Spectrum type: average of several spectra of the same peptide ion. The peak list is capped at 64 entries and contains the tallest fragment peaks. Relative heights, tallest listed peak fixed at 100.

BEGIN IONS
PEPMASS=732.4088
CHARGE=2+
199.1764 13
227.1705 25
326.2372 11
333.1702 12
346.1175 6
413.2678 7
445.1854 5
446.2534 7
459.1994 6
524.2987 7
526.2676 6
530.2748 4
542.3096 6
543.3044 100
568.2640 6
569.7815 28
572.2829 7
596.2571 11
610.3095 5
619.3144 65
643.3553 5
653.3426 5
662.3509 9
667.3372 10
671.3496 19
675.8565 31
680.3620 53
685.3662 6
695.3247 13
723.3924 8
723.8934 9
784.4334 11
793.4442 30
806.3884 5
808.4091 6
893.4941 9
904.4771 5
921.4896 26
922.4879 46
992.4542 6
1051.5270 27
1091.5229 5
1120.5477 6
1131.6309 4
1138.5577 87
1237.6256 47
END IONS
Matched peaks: 199.1764 a2 | 227.1705 b2 | 326.2372 b3 | 333.1702 y3 | 346.1175 internal-SEE | 413.2678 b4 | 445.1854 internal-VSEE | 446.2534 y4 | 459.1994 internal-SEEL | 524.2987 b5-H2O | 526.2676 y9++ | 542.3096 b5 | 543.3044 y5 | 569.7815 y10++ | 610.3095 y11-H2O++ | 619.3144 y11++ | 643.3553 a6 | 653.3426 b6-H2O | 662.3509 y6-H2O | 667.3372 y12-NH3++ | 671.3496 b6 | 675.8565 y12++ | 680.3620 y6 | 723.3924 p-H2O++ | 723.8934 p-H2O++ isotope | 784.4334 b7 | 793.4442 y7 | 893.4941 a8 | 904.4771 y8-H2O | 921.4896 b8 | 922.4879 y8 | 1051.5270 y9 | 1120.5477 y10-H2O | 1131.6309 b10 | 1138.5577 y10 | 1237.6256 y11
Putative IDs: {"LLVSEELHPLGEK": "99%"}
PTMs: none
Molecular formula: C66H110N16O21
Calculated monoisotopic mass: 1462.8031 Da
Taxon: Zea mays
Order taken from the database: G11-K13

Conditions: Sampled organism(s): Zea mays. Which fragmentation method? CID.